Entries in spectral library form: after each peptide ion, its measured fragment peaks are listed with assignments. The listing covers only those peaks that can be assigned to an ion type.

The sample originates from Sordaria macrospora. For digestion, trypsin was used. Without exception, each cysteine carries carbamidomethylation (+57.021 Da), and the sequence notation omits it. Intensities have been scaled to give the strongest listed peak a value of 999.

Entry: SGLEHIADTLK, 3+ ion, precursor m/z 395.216
84.045/38 imm. E-H2O
84.081/208 imm. K-NH3
86.097/999 imm. L/I
101.106/17 imm. K
102.055/31 imm. E
110.071/273 imm. H
117.066/214 a2
129.102/233 y1-H2O
130.086/212 y1-NH3
145.061/166 b2
147.113/328 y1
260.196/91 y2
361.244/158 y3
362.183/48 int LEH-H2O
380.192/118 int LEH
399.229/157 y7^2+
437.212/116 int GLEH
454.741/68 y8-H2O^2+
476.266/34 y4
547.308/301 y5
660.393/281 y6
797.445/138 y7
926.481/39 y8
1096.594/200 y10
Probability correct: 0.99

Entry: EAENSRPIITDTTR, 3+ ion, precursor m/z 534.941
173.092/171 a2
175.119/146 y1
183.076/240 b2-H2O
183.149/100 int PI-CO
187.144/67 int IT-CO
189.088/19 int TD-CO
197.129/19 int IT-H2O
201.087/78 b2
211.143/22 int PI
215.139/313 int IT
217.082/42 int TD
226.082/44 int EN-H2O
244.092/25 int EN
259.139/21 y2-NH3
276.166/38 y2
288.142/24 y5-H2O^2+
312.118/55 b3-H2O
335.150/17 b6-H2O^2+
377.213/465 y3
474.230/22 y4-H2O
487.226/19 int ENSR
492.240/300 y4
536.809/48 y9^2+
575.277/24 y5-H2O
576.268/22 y5-NH3
580.323/173 y10^2+
593.288/999 y5
628.829/27 y11-NH3^2+
669.292/294 b6-H2O
706.373/345 y6
737.385/109 y13^2+
819.449/24 y7
879.431/466 b8-H2O
916.513/199 y8
992.505/74 b9-H2O
1273.682/482 y11
1384.706/161 y12-H2O
1402.729/441 y12
Probability correct: 0.99